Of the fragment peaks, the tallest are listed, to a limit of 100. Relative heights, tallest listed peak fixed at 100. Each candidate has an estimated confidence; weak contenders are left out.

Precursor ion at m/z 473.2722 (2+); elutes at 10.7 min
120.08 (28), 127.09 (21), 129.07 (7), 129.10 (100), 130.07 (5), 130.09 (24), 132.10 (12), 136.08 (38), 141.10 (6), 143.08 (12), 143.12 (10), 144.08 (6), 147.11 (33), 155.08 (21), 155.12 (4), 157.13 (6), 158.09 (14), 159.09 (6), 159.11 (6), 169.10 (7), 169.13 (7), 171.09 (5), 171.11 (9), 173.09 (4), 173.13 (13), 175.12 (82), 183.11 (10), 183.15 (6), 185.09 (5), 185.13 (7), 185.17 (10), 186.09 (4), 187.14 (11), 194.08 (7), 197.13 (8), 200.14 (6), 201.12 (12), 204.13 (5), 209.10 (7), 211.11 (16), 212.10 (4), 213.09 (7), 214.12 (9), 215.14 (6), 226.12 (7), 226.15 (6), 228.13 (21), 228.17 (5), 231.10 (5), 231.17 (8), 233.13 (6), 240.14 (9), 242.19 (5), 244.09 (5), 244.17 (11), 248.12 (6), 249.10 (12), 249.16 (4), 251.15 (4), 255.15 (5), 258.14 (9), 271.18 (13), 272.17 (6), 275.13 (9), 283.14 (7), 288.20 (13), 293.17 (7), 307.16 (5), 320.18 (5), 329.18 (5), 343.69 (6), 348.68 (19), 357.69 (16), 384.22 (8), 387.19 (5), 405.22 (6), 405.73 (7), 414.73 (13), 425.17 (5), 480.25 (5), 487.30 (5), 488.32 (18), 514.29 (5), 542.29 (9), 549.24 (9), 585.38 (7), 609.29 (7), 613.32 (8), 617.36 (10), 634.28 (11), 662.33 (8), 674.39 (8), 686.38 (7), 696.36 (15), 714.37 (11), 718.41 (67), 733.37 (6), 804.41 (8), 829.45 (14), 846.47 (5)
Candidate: VQTETVLR
Estimated confidence: 0.99
Other possibilities: none
Chemical formula: C40H72N12O14
Share of listed intensity explained: 26%
From protein: Elongation factor 2 (EEF2, P13639)
Species: Homo sapiens
Cleavage: one end was not made by the enzyme
Stretches of unproven order: T5-V6
Interpreted peaks: y1-NH3 = 158.09, y1 = 175.12, a2 = 200.14, b2-NH3 = 211.11, b2 = 228.13, y2-NH3 = 271.18, y2 = 288.20, b3 = 329.18, y7-H2O^2 = 414.73, y4 = 488.32, y5 = 617.36, y6 = 718.41, y7-NH3 = 829.45, y7 = 846.47

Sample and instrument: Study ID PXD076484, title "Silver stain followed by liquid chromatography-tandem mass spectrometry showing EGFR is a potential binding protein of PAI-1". Species: Homo sapiens. Sample conditions: strain: Panc-1; material: pancreatic ductal adenocarcinoma cells; treatment: pull-down with bait Flag-PAI-1; extract: anti-Flag immunoprecipitate. The digest was prepared with trypsin. Acquisition details: instrument Q Exactive Plus, fragmentation HCD.